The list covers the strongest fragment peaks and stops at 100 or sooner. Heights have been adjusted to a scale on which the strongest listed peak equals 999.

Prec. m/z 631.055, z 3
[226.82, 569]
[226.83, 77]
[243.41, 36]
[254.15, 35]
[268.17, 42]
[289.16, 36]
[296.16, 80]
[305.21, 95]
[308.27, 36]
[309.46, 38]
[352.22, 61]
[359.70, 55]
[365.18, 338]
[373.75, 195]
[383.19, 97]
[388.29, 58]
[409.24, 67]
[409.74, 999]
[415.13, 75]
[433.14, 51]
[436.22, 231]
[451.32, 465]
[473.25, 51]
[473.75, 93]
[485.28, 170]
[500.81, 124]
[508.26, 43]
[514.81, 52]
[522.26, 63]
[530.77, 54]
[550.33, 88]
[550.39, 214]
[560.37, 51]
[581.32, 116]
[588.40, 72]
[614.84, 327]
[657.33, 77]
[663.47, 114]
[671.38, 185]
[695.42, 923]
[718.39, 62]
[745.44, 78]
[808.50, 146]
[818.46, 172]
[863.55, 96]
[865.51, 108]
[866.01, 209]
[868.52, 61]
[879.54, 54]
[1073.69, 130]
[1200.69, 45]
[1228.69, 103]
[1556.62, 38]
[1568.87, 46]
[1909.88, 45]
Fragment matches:
y1 +K[TMTpro]	451.32
y2 +V	550.39
y3 +L	663.47
y5 +AE	863.55
y7 +PL	1073.69
b3 2+ +[TMTpro]-RLQ[Deamidated]	352.22
b4 +D	818.46
b4 2+	409.74
b6 2+ +PL	514.81
b7 2+ +A	550.33
b8 +E	1228.69
b8 2+	614.84
b9 2+ +L	671.38
a8	1200.69
cleaved tag	305.21
Candidates, best first:
* [TMTpro]-RLQ[Deamidated]DPLAELVK[TMTpro] | very likely, 95%
Molecular formula: C73[13C]14H149N17[15N]4O24
Calculated monoisotopic mass: 1890.1435 Da
Taxon: Bdellovibrio bacteriovorus
Residues whose order the peaks leave open: R1-Q3, P5-L6

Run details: Protease for the digest: trypsin. Measured on Orbitrap Fusion Lumos.